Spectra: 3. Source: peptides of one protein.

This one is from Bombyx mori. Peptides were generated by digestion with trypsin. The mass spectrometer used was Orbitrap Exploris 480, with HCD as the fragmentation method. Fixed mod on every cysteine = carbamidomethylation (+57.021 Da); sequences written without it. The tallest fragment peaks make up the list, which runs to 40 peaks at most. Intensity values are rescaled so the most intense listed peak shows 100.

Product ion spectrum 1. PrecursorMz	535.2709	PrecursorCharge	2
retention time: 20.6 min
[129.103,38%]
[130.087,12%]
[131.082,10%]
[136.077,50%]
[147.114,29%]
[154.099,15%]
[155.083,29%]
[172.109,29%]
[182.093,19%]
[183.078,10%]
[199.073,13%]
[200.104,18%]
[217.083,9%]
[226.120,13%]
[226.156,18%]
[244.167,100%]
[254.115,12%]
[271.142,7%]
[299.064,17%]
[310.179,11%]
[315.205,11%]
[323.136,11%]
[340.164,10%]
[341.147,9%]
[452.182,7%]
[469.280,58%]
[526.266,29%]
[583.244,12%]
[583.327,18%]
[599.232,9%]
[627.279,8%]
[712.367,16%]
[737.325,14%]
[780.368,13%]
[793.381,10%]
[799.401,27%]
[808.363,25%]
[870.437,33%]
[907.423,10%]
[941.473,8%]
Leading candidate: QAASENPGAPK [secure]
Assigned peaks: y1-H2O 129.103, y1-NH3 130.087, y1 147.114, int. PG 155.083, a2 172.109, b2-H2O 182.093, b2-NH3 183.078, int. SE-H2O 199.073, b2 200.104, int. SE 217.083, int. PGA 226.120, y2-H2O 226.156, y2 244.167, b3-NH3 254.115, b3 271.142, y3 315.205, b4-H2O 340.164, b4-NH3 341.147, y5 469.280, prec-H2O++ 526.266, y6 583.327, y7 712.367, b8-H2O 737.325, y8 799.401, b9-H2O 808.363, y9 870.437, y10 941.473

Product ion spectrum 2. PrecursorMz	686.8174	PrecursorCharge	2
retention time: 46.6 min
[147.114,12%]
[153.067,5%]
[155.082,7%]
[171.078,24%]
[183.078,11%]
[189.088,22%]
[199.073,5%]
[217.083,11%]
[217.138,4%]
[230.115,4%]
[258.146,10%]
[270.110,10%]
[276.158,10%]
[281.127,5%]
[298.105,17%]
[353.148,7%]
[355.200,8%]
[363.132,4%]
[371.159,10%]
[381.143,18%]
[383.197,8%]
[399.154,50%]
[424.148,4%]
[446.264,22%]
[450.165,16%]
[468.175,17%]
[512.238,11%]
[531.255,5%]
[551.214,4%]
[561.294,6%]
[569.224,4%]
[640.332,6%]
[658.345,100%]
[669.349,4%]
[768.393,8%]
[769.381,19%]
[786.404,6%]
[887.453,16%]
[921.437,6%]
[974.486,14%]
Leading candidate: [Gln->pyro-Glu]-QADTSTQPDGLEK [secure]
Assigned peaks: y1 147.114, a2 155.082, int. TS-H2O 171.078, b2 183.078, int. TS 189.088, int. DT-H2O 199.073, int. DT 217.083, int. TQ 230.115, y2-H2O 258.146, a3 270.110, y2 276.158, b3 298.105, a4 371.159, b4-H2O 381.143, int. PDGL 383.197, b4 399.154, y4 446.264, b5-H2O 468.175, int. PDGLE 512.238, y5 561.294, b6-H2O 569.224, y6-H2O 640.332, y6 658.345, y7-H2O 768.393, y7-NH3 769.381, y7 786.404, y8 887.453, y9 974.486

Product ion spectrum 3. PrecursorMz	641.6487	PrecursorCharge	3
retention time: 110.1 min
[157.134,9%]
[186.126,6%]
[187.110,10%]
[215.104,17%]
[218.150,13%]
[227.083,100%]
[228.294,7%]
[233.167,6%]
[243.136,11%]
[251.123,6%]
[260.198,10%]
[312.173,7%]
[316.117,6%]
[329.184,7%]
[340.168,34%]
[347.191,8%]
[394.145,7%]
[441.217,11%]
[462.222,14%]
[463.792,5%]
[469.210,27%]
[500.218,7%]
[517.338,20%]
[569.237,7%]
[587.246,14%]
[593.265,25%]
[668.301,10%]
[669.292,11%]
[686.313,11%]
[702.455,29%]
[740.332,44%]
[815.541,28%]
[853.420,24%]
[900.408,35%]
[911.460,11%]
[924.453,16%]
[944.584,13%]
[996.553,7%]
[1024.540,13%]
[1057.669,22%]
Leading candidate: SPNSNSVVDVALFMDEAK [secure]
Assigned peaks: y2 218.150, int. DEA 316.117, y3-H2O 329.184, y3 347.191, int. FMD 394.145, y4 462.222, b5 500.218, b6-H2O 569.237, b6 587.246, y5 593.265, b7-H2O 668.301, b7-NH3 669.292, b7 686.313, y6 740.332, y7 853.420, b9 900.408, y8 924.453

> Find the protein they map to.
Uncharacterized protein (101744109, A0A8R1WIC9).

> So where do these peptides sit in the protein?
SPNSNSVVDVALFMDEAK (140-157), QADTSTQPDGLEK (298-310), QAASENPGAPK (430-440).

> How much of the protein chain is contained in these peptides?
8% (42 of 544 residues).